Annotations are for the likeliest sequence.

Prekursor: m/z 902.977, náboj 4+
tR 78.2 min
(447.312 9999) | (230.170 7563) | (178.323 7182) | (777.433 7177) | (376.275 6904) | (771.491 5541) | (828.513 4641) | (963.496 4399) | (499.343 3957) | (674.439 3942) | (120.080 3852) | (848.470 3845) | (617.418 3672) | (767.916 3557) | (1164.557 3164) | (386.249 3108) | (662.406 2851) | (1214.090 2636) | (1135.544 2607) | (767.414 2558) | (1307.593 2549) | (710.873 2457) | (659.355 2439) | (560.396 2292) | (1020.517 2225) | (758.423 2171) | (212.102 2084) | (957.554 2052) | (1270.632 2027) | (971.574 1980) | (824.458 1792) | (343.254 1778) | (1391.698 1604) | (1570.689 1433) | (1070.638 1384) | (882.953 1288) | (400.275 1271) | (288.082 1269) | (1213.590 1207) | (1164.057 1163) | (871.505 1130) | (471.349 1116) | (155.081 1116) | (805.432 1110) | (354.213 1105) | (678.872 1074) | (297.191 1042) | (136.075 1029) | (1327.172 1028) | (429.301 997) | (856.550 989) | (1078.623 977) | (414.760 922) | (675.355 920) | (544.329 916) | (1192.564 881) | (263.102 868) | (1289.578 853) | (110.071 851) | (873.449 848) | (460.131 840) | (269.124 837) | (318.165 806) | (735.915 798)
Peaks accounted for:
y(1) +K[+229.1629] 376.275
y(2) +A 447.312
y(3) +L 560.396
y(4) +G 617.418
y(5) +G 674.439
y(6) +P 771.491
y(6)++ 386.249
y(7) +G 828.513
y(7)++ 414.760
y(8) +E 957.554
y(9) +L 1070.638
b(1) +[+229.1629]-L 343.254
b(2) +G 400.275
b(3) +V 499.343
b(4) +Y 662.406
b(5) +D 777.433
b(6) +A 848.470
b(7) +D 963.496
b(8) +G 1020.517
b(9) +D 1135.544
b(10) +G 1192.564
b(11) +D 1307.593
b(18)++ 1164.057
b(19)++ +V 1213.590
y(2)-H2O 429.301
b(11)-H2O 1289.578
a(3) 471.349
int GP 155.081
int GPG 212.102
int DF 263.102
int GPGG 269.124
int DGD 288.082
int DAK[+229.1629] 544.329
int DDAK[+229.1629] 659.355
imm. F 120.080
imm. Y 136.075
intact tag 230.170
b(18)++ isotope 1164.557
b(19)++ isotope 1214.090
Likeliest peptide: [+229.1629]-LGVYDADGDGDFDVDDAK[+229.1629]VLLEGPGGLAK[+229.1629], probability 99%
PTMs: a TMT 6/10/11-plex tag on the N-terminus, a TMT 6/10/11-plex tag on K18 and a TMT 6/10/11-plex tag on K29
Formula: C152[13C]12H257N34[15N]3O53
Theoretical neutral mass: 3607.8866 Da
Explained intensity: 73%
Cleavages seen: 22 of 28

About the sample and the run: Sample organism: Mus musculus. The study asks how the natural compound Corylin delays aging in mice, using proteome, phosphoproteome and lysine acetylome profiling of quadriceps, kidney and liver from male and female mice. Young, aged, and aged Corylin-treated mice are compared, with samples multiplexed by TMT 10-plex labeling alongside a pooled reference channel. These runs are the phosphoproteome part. Sample conditions: strain: C57BL/6J; material: quadriceps muscle; extract: TiO2 phosphopeptide enrichment (acetyl-lysine flow-through); sex: female; mixed groups: young, aged, aged + Corylin, pooled reference. Protein cleavage by trypsin. Note that the instrument was Orbitrap Fusion Lumos.